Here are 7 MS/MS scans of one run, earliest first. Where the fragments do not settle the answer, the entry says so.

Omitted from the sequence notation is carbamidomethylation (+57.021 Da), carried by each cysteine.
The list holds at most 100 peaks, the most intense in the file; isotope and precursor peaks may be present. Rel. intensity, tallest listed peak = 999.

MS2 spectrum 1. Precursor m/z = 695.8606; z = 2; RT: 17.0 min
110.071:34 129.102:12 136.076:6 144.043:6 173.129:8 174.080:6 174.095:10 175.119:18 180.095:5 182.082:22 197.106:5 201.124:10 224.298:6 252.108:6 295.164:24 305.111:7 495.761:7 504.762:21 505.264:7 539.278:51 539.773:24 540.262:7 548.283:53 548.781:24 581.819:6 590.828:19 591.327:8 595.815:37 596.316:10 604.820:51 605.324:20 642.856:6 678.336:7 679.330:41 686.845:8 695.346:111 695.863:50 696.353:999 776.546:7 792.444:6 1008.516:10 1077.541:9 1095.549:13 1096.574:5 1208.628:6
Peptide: KPRPQNASESLY selected as M+1 (leaning, 75%)
Annotated peaks: 136.076 imm Y | 173.129 int. SL-CO | 182.082 y1+ | 201.124 int. SL | 295.164 y2+ | 495.761 b9-H2O++ | 504.762 b9++ | 505.264 b9++ M+1 | 539.278 b10-H2O++ | 548.283 b10++ | 548.781 b10++ M+1 | 595.815 b11-H2O++ | 596.316 b11-H2O++ M+1 | 604.820 b11++ | 605.324 b11++ M+1 | 686.845 parent-NH3++ | 792.444 b7+ | 1008.516 b9+ | 1077.541 b10-H2O+ | 1095.549 b10+ | 1208.628 b11+

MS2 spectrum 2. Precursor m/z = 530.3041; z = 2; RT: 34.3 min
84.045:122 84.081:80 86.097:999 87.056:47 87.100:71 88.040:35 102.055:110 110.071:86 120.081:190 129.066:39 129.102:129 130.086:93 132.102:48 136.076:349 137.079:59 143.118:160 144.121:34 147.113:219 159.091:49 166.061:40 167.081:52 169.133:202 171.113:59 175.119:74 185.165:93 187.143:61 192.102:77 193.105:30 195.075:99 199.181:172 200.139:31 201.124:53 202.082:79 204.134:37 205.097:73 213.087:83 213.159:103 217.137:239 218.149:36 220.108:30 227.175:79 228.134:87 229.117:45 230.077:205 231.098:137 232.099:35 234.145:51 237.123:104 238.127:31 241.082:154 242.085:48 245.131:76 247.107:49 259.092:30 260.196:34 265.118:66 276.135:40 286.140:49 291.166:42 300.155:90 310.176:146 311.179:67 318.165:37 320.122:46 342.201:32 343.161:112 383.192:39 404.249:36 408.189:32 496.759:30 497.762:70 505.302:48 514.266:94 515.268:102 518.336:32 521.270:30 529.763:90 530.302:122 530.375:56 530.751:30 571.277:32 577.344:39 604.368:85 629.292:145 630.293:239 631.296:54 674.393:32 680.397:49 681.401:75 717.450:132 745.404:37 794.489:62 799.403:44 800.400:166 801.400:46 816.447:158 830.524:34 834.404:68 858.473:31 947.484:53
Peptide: GDGLLVSTGLK (fairly confident, 90%)
Share of listed intensity explained: 28% | From protein: Cytochrome P450 (PSYICH_LOCUS652, A0A9P0G6U9) | Cleavage: one end was not made by the enzyme
Annotated peaks: 84.081 imm K-NH3 | 86.097 imm L/I | 87.100 imm L/I M+1 | 88.040 imm D | 129.102 y1-H2O+ | 130.086 y1-NH3+ | 147.113 y1+ | 202.082 a3+ | 230.077 b3+ | 260.196 y2+ | 286.140 int. DGL | 343.161 b4+ | 505.302 y5+ | 530.302 parent++ | 604.368 y6+ | 717.450 y7+ | 830.524 y8+

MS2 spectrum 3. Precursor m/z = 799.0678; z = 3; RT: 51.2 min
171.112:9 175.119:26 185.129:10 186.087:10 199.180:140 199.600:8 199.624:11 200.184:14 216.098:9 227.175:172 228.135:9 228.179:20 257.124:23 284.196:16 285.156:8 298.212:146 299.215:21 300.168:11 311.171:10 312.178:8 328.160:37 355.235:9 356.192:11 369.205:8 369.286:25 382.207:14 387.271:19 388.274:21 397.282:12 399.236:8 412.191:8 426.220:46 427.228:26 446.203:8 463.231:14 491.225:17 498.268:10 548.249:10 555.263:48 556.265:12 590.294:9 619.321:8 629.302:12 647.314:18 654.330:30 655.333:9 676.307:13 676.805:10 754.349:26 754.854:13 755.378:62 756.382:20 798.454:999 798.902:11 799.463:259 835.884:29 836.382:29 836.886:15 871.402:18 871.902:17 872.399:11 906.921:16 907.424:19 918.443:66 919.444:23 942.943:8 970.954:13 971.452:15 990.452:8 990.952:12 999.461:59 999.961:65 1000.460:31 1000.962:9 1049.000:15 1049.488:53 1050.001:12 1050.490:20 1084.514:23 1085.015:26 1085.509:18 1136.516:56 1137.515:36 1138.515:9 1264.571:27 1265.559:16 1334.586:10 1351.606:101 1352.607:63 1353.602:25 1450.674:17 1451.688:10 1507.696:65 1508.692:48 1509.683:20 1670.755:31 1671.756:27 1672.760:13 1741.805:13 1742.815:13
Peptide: LLAVGGAAAYGVSQSMYTVEGGHR selected as M+1 (confident, 99%)
Share of listed intensity explained: 58% | From protein: Prohibitin (PSYICH_LOCUS3127, A0A9P0CH14)
Annotated peaks: 171.112 int. AV | 175.119 y1+ | 185.129 int. LA | 186.087 int. GGA | 199.180 a2+ | 200.184 a2+ M+1 | 216.098 int. SQ | 227.175 b2+ | 228.135 int. AVG | 228.179 b2+ M+1 | 257.124 int. GGAA | 284.196 int. LAV | 285.156 int. AVGG | 298.212 b3+ | 299.215 b3+ M+1 | 369.286 a4+ | 397.282 b4+ | 426.220 y4+ | 427.228 y4+ M+1 | 555.263 y5+ | 556.265 y5+ M+1 | 654.330 y6+ | 655.333 y6+ M+1 | 676.307 y12++ | 676.805 y12++ M+1 | 754.349 y14++ | 754.854 y14++ M+1 | 755.378 y7+ | 756.382 y7+ M+1 | 835.884 y15++ | 836.382 y15++ M+1 | 836.886 y15++ M+2 | 871.402 y16++ | 871.902 y16++ M+1 | 872.399 y16++ M+2 | 906.921 y17++ | 907.424 y17++ M+1 | 918.443 y8+ | 919.444 y8+ M+1 | 970.954 y19++ | 971.452 y19++ M+1 | 990.452 y20-H2O++ | 990.952 y20-NH3++ | 999.461 y20++ | 999.961 y20++ M+1 | 1000.460 y20++ M+2 | 1000.962 y20++ M+3 | 1049.000 y21++ | 1049.488 y9+ | 1050.490 y9+ M+1 | 1084.514 y22++ | 1085.015 y22++ M+1 | 1085.509 y22++ M+2 | 1136.516 y10+ | 1137.515 y10+ M+1 | 1138.515 y10+ M+2 | 1264.571 y11+ | 1334.586 y12-NH3+ | 1351.606 y12+ | 1352.607 y12+ M+1 | 1353.602 y12+ M+2 | 1450.674 y13+ | 1451.688 y13+ M+1 | 1507.696 y14+ | 1508.692 y14+ M+1 | 1509.683 y14+ M+2 | 1670.755 y15+ | 1671.756 y15+ M+1 | 1672.760 y15+ M+2 | 1741.805 y16+ | 1742.815 y16+ M+1

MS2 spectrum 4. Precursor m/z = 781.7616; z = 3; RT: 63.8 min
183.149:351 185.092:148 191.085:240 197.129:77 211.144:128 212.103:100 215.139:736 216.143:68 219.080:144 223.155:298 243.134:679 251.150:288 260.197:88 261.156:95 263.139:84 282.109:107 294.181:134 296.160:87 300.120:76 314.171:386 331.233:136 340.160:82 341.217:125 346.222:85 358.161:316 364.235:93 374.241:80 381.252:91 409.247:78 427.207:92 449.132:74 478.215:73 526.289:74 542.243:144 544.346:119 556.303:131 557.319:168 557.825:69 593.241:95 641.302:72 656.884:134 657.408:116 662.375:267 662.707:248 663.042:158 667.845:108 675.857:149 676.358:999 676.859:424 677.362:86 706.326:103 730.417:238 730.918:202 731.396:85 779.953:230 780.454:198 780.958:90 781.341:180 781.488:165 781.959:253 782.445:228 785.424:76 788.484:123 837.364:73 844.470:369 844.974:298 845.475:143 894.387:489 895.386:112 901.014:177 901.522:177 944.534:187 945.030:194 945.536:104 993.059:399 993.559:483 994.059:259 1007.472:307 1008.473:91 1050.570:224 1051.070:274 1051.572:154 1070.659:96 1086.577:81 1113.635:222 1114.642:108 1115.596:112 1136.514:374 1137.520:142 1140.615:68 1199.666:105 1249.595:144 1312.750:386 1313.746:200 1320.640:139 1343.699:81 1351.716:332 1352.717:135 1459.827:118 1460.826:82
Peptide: LEDPSLEVFGNAGLKDQVVALK selected as M+1 (confident, 99%)
Share of listed intensity explained: 45% | From protein: Carboxylic ester hydrolase (PSYICH_LOCUS9872, A0A9P0D123)
Annotated peaks: 215.139 a2+ | 216.143 a2+ M+1 | 243.134 b2+ | 260.197 y2+ | 282.109 int. DPS-H2O | 300.120 int. DPS | 331.233 y3+ | 358.161 b3+ | 526.289 int. PSLEV | 542.243 b5+ | 656.884 y13++ | 662.375 y19+++ | 662.707 y19+++ M+1 | 663.042 y19+++ M+2 | 730.417 y14++ | 730.918 y14++ M+1 | 779.953 y15++ | 780.454 y15++ M+1 | 780.958 y15++ M+2 | 844.470 y16++ | 844.974 y16++ M+1 | 845.475 y16++ M+2 | 901.014 y17++ | 901.522 y17++ M+1 | 944.534 y18++ | 945.030 y18++ M+1 | 945.536 y18++ M+2 | 993.059 y19++ | 993.559 y19++ M+1 | 994.059 y19++ M+2 | 1050.570 y20++ | 1051.070 y20++ M+1 | 1051.572 y20++ M+2 | 1070.659 y10+ | 1312.750 y13+ | 1313.746 y13+ M+1 | 1459.827 y14+ | 1460.826 y14+ M+1

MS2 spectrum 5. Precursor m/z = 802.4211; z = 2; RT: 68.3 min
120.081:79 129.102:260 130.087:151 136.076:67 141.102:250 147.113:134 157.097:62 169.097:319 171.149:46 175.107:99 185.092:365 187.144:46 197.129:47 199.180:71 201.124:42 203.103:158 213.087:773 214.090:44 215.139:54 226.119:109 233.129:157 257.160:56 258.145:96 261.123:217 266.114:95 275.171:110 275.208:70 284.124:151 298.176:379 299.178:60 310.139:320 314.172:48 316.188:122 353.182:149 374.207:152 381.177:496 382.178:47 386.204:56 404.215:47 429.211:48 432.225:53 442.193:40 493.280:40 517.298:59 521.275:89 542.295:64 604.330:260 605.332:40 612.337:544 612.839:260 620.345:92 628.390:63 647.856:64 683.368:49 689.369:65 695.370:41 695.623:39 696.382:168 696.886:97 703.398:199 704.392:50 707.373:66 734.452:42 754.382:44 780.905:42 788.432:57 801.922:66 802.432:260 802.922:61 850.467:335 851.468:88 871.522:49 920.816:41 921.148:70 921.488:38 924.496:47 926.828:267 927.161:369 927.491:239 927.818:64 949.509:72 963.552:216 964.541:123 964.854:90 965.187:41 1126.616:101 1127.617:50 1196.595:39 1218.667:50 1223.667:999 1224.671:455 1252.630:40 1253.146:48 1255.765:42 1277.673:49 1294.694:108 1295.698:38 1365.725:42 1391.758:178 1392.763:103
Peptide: PDPAPYLFVSLEQK (confident, 99%)
Share of listed intensity explained: 69% | From protein: Myosin heavy chain, muscle (PSYICH_LOCUS1747, A0A9P0CBR1) | Cleavage: one end was not made by the enzyme
Annotated peaks: 120.081 imm F | 129.102 y1-H2O+ | 130.087 y1-NH3+ | 136.076 imm Y | 141.102 int. PA-CO | 147.113 y1+ | 169.097 int. PA | 185.092 a2+ | 201.124 int. SL | 213.087 b2+ | 214.090 b2+ M+1 | 233.129 int. PY-CO | 257.160 y2-H2O+ | 258.145 y2-NH3+ | 261.123 int. PY | 275.171 y2+ | 284.124 int. DPA | 310.139 b3+ | 353.182 a4+ | 374.207 int. PYL | 381.177 b4+ | 382.178 b4+ M+1 | 386.204 y3-H2O+ | 404.215 y3+ | 429.211 int. PAPY | 517.298 y4+ | 521.275 int. PYLF | 542.295 int. PAPYL | 604.330 y5+ | 605.332 y5+ M+1 | 612.337 y10++ | 612.839 y10++ M+1 | 620.345 int. PYLFV | 647.856 y11++ | 689.369 int. PAPYLF | 696.382 y12++ | 696.886 y12++ M+1 | 703.398 y6+ | 707.373 int. PYLFVS | 754.382 b7+ | 850.467 y7+ | 851.468 y7+ M+1 | 963.552 y8+ | 1126.616 y9+ | 1127.617 y9+ M+1 | 1223.667 y10+ | 1224.671 y10+ M+1 | 1277.673 y11-NH3+ | 1294.694 y11+ | 1295.698 y11+ M+1 | 1391.758 y12+ | 1392.763 y12+ M+1

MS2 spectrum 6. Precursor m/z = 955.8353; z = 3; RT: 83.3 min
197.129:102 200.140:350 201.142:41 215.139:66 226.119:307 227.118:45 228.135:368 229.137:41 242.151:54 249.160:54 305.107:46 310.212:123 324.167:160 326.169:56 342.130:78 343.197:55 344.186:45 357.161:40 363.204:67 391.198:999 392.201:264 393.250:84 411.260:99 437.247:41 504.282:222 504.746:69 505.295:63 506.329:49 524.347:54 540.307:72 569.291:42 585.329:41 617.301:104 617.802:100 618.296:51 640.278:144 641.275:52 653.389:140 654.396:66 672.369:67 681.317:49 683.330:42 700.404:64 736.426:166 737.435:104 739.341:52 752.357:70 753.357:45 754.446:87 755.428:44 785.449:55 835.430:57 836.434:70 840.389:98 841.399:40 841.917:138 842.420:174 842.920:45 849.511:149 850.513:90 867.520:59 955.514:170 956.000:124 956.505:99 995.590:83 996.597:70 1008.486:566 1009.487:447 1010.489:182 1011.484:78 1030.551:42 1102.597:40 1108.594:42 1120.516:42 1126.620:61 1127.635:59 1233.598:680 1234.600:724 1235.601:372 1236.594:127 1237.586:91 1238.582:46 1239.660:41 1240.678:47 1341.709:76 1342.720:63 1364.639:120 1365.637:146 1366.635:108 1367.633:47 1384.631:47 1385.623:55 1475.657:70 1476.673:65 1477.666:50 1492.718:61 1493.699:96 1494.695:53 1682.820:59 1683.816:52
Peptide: NLYIPVITLETIQMPQPATVCTTMK selected as M+3 (fairly confident, 95%)
Share of listed intensity explained: 65% | From protein: DUF8206 domain-containing protein (PSYICH_LOCUS11019, A0A9P0CYN2)
Annotated peaks: 197.129 int. PV | 200.140 a2+ | 201.142 a2+ M+1 | 215.139 int. IT | 226.119 int. PQ | 228.135 b2+ | 229.137 b2+ M+1 | 242.151 int. IQ | 310.212 int. IPV | 343.197 int. TIQ | 357.161 int. QMP | 363.204 a3+ | 391.198 b3+ | 392.201 b3+ M+1 | 411.260 int. PVIT | 504.282 b4+ | 504.746 y9++ | 524.347 int. PVITL | 617.301 y11++ | 617.802 y11++ M+1 | 640.278 y5+ | 653.389 int. PVITLE | 654.396 int. PVITLE M+1 | 700.404 b6+ | 739.341 y6+ | 840.389 y7+ | 841.399 y7+ M+1 | 1008.486 y9+ | 1009.487 y9+ M+1 | 1010.489 y9+ M+2 | 1011.484 y9+ M+3 | 1233.598 y11+ | 1234.600 y11+ M+1 | 1235.601 y11+ M+2 | 1236.594 y11+ M+3 | 1240.678 b11-NH3+ | 1364.639 y12+ | 1365.637 y12+ M+1 | 1366.635 y12+ M+2 | 1367.633 y12+ M+3 | 1475.657 y13-NH3+

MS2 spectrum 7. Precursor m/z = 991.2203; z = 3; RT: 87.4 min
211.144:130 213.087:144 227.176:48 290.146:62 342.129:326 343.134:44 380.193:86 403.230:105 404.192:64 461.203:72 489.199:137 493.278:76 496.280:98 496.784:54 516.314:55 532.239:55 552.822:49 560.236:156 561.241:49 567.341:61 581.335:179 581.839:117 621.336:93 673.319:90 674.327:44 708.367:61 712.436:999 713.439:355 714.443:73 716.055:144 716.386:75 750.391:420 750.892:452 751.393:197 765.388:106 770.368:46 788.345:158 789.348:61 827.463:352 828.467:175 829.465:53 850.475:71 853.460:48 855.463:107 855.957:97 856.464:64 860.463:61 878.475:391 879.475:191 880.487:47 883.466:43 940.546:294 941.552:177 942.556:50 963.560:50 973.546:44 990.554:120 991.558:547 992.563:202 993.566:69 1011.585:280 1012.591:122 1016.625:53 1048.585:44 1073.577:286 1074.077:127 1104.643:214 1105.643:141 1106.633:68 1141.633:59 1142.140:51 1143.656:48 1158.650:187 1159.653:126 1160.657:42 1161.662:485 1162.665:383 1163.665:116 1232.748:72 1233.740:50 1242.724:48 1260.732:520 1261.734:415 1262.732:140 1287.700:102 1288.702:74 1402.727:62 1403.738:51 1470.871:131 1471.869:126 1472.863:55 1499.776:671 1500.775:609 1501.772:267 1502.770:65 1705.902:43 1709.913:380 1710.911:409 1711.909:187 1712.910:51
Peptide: ELHLQSGILLGVPIPDEFALDPVIIDR selected as M+2 (confident, 99%)
Share of listed intensity explained: 84% | From protein: Carbohydrate kinase PfkB domain-containing protein (PSYICH_LOCUS3606, A0A9P0G933)
Annotated peaks: 211.144 int. PI | 213.087 int. PD | 227.176 int. IL | 290.146 y2+ | 342.129 int. PDE | 343.134 int. PDE M+1 | 380.193 b3+ | 403.230 y3+ | 489.199 int. PDEF | 493.278 b4+ | 496.280 b9++ | 496.784 b9++ M+1 | 516.314 y4+ | 552.822 b10++ | 560.236 int. PDEFA | 561.241 int. PDEFA M+1 | 581.335 b11++ | 581.839 b11++ M+1 | 621.336 b5+ | 673.319 int. PDEFAL | 674.327 int. PDEFAL M+1 | 708.367 b6+ | 712.436 y6+ | 713.439 y6+ M+1 | 714.443 y6+ M+2 | 750.391 y13++ | 750.892 y13++ M+1 | 751.393 y13++ M+2 | 765.388 b7+ | 827.463 y7+ | 828.467 y7+ M+1 | 829.465 y7+ M+2 | 850.475 a8+ | 855.463 y15++ | 855.957 y15++ M+1 | 856.464 y15++ M+2 | 860.463 b8-H2O+ | 878.475 b8+ | 879.475 b8+ M+1 | 940.546 y8+ | 941.552 y8+ M+1 | 942.556 y8+ M+2 | 973.546 b9-H2O+ | 990.554 parent+++ | 1011.585 y9+ | 1012.591 y9+ M+1 | 1104.643 b10+ | 1105.643 b10+ M+1 | 1141.633 y10-NH3+ | 1143.656 b11-H2O+ | 1158.650 y10+ | 1159.653 y10+ M+1 | 1160.657 y10+ M+2 | 1161.662 b11+ | 1162.665 b11+ M+1 | 1163.665 b11+ M+2 | 1242.724 b12-H2O+ | 1260.732 b12+ | 1261.734 b12+ M+1 | 1262.732 b12+ M+2 | 1287.700 y11+ | 1288.702 y11+ M+1 | 1402.727 y12+ | 1403.738 y12+ M+1 | 1470.871 b14+ | 1471.869 b14+ M+1 | 1472.863 b14+ M+2 | 1499.776 y13+ | 1500.775 y13+ M+1 | 1501.772 y13+ M+2 | 1502.770 y13+ M+3 | 1709.913 y15+ | 1710.911 y15+ M+1 | 1711.909 y15+ M+2 | 1712.910 y15+ M+3

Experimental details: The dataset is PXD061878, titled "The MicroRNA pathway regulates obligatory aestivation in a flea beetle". The analysed material came from Psylliodes chrysocephalus. Sample conditions: material: whole body, adult females (pool of 4). Enzyme: trypsin. The instrument in this experiment was Q Exactive; ions were fragmented by HCD.